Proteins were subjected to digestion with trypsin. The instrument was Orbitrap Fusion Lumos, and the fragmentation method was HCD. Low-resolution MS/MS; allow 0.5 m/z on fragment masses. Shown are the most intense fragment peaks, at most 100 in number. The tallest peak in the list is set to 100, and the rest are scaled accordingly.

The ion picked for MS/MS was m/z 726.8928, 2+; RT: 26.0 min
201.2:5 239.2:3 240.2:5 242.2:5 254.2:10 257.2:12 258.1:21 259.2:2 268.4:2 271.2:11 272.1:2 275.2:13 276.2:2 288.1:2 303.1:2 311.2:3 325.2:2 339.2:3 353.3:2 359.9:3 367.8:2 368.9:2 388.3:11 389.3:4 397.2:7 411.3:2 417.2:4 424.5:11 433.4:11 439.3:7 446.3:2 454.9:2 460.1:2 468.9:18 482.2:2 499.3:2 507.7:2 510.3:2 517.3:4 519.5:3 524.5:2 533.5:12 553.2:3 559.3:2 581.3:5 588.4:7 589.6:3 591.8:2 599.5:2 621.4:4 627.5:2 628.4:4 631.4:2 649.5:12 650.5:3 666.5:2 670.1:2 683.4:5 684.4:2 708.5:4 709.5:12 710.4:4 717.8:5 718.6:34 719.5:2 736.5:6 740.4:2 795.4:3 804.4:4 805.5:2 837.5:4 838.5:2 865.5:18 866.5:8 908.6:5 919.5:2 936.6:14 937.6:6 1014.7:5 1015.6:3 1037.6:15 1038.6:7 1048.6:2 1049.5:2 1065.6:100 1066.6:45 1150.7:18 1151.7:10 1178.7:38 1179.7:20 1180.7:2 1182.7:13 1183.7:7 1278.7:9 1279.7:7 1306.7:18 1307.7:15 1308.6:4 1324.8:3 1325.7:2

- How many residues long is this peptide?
  Its length is 13 residues.

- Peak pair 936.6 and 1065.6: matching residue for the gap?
  For a gap of 129.0, the match is glutamate (E), with residue mass 129.0.

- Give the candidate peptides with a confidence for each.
  NRPAPISEAEIQK (prob. 0.99)

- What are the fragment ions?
  254.2 b2-NH3, 257.2 y2-H2O, 258.1 y2-NH3, 271.2 b2, 275.2 y2, 388.3 y3, 389.3 y3 isotope, 411.3 a4, 424.5 b8-H2O²⁺, 433.4 b8²⁺, 439.3 b4, 468.9 b9²⁺, 517.3 y4, 533.5 b10²⁺, 588.4 y5, 621.4 a6, 631.4 b6-H2O, 649.5 b6, 650.5 b6 isotope, 708.5 a7, 736.5 b7, 804.4 y7, 805.5 y7 isotope, 837.5 a8, 865.5 b8, 866.5 b8 isotope, 936.6 b9, 937.6 b9 isotope, 1014.7 y9, 1015.6 y9 isotope, 1037.6 a10, 1048.6 b10-NH3, 1065.6 b10, 1066.6 b10 isotope, 1150.7 a11, 1178.7 b11, 1179.7 b11 isotope, 1182.7 y11, 1183.7 y11 isotope, 1278.7 a12, 1306.7 b12, 1307.7 b12 isotope

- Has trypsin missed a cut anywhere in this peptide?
  Missed sites: 0.

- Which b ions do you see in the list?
  b2, b4, b6, b7, b8, b9, b10, b11 and b12.

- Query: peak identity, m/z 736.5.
  m/z: 736.5 | Ion: b7 | Description: the first 7 residues (NRPAPIS), charge 1+